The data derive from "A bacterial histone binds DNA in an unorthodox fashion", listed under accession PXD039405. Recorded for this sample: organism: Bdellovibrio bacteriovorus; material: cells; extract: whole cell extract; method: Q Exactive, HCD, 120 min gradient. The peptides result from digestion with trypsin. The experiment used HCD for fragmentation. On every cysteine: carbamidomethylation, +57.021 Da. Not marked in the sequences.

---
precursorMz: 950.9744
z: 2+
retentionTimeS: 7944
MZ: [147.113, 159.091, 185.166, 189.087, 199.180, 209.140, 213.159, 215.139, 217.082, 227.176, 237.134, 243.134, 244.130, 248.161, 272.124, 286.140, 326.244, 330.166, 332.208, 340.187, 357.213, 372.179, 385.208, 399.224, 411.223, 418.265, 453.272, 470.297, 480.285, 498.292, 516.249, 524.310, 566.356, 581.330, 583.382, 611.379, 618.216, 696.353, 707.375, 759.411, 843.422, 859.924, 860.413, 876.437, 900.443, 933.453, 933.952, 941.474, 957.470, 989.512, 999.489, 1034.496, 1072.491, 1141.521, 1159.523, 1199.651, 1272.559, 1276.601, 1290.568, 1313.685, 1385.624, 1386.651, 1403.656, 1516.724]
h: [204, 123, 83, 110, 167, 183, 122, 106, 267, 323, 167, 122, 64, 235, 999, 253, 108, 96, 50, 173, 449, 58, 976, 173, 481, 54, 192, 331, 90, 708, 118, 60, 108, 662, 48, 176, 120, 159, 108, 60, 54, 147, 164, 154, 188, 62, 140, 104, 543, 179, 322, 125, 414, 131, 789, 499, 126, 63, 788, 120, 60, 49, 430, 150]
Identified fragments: 147.113 [y1]; 189.087 [a2]; 217.082 [b2]; 330.166 [b3]; 418.265 [y4]; 876.437 [y8]; 989.512 [y9]; 1199.651 [y11]; 1313.685 [y12]
Match: SELEENPILEEAESALK
Posterior probability: 0.90
Mods: none
Formula: C81H133N19O33
Monoisotopic mass: 1899.9313 Da
Matched intensity: 11%
Backbone bonds with an ion: 8 of 16
Organism: Bdellovibrio bacteriovorus
Observed mass: 1899.934 Da
Residues the ladder does not order: S1-E2, P7-I8, E10-E13, S14-L16
Apparently also in the isolation window: GDVILIMSNGGFDGIYTK, 2+, precursor 950.48. Ions: 248.161 [y2]; 272.124 [b3]; 385.208 [b4]; 411.223 [y3]; 498.292 [b5]; 524.310 [y4]; 581.330 [y5]; 611.379 [b6]; 696.353 [y6]; 843.422 [y7]; 900.443 [y8]; 957.470 [y9]